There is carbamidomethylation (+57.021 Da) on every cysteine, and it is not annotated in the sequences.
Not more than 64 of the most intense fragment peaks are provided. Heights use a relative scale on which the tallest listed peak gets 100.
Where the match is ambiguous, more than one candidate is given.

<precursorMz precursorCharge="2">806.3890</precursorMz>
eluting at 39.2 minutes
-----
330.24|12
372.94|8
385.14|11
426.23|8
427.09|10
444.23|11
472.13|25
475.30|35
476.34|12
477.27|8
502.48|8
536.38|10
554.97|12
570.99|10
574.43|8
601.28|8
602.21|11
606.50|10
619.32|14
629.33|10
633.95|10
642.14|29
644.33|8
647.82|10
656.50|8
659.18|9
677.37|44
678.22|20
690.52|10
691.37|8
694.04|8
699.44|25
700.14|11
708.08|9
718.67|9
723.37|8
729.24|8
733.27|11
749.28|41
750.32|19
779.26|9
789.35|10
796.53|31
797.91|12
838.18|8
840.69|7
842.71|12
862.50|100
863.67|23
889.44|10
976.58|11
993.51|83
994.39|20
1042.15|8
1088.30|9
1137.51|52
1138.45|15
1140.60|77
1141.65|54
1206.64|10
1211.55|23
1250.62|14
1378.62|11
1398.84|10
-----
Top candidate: DVDAAFMGKSDLQSK
Est. probability: 99%
Alternatives: n/a
Elemental formula: C68H110N18O25S; Precursor error: +1.5 ppm; Bond coverage: 11 of 14; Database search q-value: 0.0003; Source protein: Keratin, type II cytoskeletal 1b (Krt77, Q6IFZ6); Protein positions: 277-291; Neutral mass: 1610.763 Da
Annotation:
ion	m/z
b3	330.24
a5	444.23
b5	472.13
y4	475.30
y4 isotope	476.34
y10(2+)	570.99
b6-H2O	601.28
y11(2+)	606.50
b6	619.32
y12(2+)	642.14
y6	677.37
y6 isotope	678.22
y13(2+)	699.44
y14(2+)	749.28
b8-H2O	789.35
y8	862.50
y8 isotope	863.67
y9	993.51
y9 isotope	994.39
b11	1137.51
b11 isotope	1138.45
y10	1140.60
y10 isotope	1141.65
y11	1211.55
b12	1250.62
b13	1378.62

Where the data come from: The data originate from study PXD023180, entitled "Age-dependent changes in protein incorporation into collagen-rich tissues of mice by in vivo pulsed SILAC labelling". Sample origin: Mus musculus. Recorded for this sample: treatment: pulsed SILAC heavy lysine diet. Peptides were generated by digestion with trypsin. The peptide ions were fragmented by CID. Expect fragment mass errors of up to 0.5 m/z.